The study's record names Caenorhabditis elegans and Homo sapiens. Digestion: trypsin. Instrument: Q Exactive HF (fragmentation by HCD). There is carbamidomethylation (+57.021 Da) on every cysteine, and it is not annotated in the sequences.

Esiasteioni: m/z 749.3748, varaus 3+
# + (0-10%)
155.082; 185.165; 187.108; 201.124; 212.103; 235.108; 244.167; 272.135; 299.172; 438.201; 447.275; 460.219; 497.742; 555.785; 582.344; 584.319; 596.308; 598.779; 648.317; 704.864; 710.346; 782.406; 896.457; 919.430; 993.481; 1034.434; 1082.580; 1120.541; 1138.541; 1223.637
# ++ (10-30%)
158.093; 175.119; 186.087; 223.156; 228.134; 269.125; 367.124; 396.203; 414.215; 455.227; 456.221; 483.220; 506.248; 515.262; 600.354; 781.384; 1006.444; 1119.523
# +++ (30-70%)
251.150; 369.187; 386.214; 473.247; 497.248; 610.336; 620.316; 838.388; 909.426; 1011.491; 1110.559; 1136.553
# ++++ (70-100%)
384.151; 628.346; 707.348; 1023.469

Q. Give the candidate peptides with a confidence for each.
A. HLYTLPGNDVINAMSFSPNR
P(correct): 0.99
Other possibilities: none

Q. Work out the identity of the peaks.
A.
- internal-PG, 155.082
- y1-17, 158.093
- y1, 175.119
- internal-NA, 186.087
- internal-PN, 212.103
- a2, 223.156
- internal-IN, 228.134
- internal-SF, 235.108
- b2, 251.150
- internal-PGN, 269.125
- y2-17, 272.135
- internal-INA, 299.172
- y3-17, 369.187
- internal-PGND, 384.151
- y3, 386.214
- b3-18, 396.203
- b3, 414.215
- y4-17, 456.221
- y4, 473.247
- internal-PGNDV, 483.220
- b4-18, 497.248
- b9(2+), 506.248
- b4, 515.262
- b10(2+), 555.785
- internal-PGNDVI, 596.308
- a5, 600.354
- b5-18, 610.336
- y5, 620.316
- b5, 628.346
- b13(2+), 704.864
- y6, 707.348
- y7, 838.388
- b8, 896.457
- y8, 909.426
- b9-18, 993.481
- y9-17, 1006.444
- b9, 1011.491
- y9, 1023.469
- b10, 1110.559
- y10-17, 1119.523
- y10, 1136.553
- b11, 1223.637

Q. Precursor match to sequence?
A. m/z (calc) = 749.3723; error = +3.4 ppm.

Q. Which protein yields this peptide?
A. Small ribosomal subunit protein RACK1 (rack-1, Q21215, Caenorhabditis elegans), residues 232 to 251.